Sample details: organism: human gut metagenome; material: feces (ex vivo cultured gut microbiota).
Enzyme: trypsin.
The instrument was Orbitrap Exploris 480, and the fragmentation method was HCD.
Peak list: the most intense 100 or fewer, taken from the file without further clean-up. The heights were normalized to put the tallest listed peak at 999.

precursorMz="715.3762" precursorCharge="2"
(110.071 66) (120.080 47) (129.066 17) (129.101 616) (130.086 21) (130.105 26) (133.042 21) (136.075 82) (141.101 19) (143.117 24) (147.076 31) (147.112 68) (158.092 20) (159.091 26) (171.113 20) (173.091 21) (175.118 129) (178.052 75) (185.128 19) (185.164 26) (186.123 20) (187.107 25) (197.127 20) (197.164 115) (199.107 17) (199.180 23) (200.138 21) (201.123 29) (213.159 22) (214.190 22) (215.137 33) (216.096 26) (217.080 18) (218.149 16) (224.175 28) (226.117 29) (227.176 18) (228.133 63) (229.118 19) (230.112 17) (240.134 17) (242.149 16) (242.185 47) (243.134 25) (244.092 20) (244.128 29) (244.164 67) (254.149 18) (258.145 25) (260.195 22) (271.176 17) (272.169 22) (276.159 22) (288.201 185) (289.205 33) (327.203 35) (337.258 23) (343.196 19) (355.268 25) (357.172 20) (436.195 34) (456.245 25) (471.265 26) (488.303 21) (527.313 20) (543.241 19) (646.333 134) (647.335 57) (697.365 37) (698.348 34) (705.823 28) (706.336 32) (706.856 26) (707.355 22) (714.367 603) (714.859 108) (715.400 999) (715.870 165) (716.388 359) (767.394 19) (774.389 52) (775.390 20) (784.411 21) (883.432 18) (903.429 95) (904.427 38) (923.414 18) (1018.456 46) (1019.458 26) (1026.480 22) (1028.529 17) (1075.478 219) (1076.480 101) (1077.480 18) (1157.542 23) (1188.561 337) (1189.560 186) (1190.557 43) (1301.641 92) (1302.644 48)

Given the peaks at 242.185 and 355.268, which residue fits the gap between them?
Observed difference: 113.083. Matching residue: leucine or isoleucine (L/I). Residue mass: 113.084.

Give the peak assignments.
175.118: y1 +R, 436.195: y3 +TC[Carbamidomethyl], 646.333: y5 +PI, 774.389: y6 +Q, 903.429: y7 +E, 1018.456: y8 +D, 1075.478: y9 +G, 1188.561: y10 +L, 1301.641: y11 +I, 242.185: b2 +KI, 355.268: b3 +L, 527.313: b5 +GD, 784.411: b7 +EQ, 158.092: y1-NH3, 224.175: b2-H2O, 337.258: b3-H2O, 767.394: b7-NH3, 214.190: a2, 706.856: p-NH3++, 133.042: imm. C(cam), 647.335: y5 13C, 707.355: p-NH3++ 13C, 775.390: y6 13C, 904.427: y7 13C, 1019.458: y8 13C, 1076.480: y9 13C, 1077.480: y9 13C2, 1189.560: y10 13C, 1190.557: y10 13C2, 1302.644: y11 13C

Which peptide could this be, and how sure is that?
KILGDEQPITC[Carbamidomethyl]R
Reliability: almost certain

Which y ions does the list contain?
y1, y3, y5, y6, y7, y8, y9, y10 and y11.

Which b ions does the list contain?
b2, b3, b5 and b7.

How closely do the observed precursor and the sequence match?
Taking 715.3770 as the calculated m/z, the error equals -1.2 ppm.